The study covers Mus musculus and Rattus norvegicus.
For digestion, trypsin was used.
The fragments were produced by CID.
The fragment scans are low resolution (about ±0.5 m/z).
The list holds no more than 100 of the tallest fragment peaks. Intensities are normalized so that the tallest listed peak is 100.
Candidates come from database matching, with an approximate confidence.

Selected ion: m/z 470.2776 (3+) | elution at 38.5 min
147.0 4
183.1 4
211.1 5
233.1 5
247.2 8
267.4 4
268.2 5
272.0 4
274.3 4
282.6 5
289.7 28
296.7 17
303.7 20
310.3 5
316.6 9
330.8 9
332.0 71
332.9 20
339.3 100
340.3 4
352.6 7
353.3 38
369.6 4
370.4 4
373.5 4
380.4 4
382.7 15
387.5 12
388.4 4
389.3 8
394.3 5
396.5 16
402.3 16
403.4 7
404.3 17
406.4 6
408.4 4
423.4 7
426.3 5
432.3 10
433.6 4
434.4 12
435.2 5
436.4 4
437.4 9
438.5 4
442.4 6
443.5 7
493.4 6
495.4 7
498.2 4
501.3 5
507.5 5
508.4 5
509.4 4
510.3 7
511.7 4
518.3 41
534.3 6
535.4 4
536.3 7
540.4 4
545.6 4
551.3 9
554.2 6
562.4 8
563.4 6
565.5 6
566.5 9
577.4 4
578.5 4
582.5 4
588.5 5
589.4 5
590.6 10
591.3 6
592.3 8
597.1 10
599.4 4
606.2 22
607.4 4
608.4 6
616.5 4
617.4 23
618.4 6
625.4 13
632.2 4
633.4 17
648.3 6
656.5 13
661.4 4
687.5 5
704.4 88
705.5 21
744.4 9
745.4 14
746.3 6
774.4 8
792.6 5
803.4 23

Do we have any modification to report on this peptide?
No modification to report.

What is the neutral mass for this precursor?
Mass (neutral) 1407.811 Da, computed as (m/z − 1.00728) × 3.

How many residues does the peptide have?
Length: 13 residues.

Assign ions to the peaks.
404.3: y3, 518.3: y4, 617.4: y5, 704.4: y6, 803.4: y7, 402.3: y7^2, 656.5: y12^2, 493.4: b5, 303.7: b6^2, 792.6: b8, 599.4: y5-18, 437.4: b9-18^2, 618.4: y5 M+1

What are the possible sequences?
PGKLPLVSVNQEK
Assignment confidence: very strong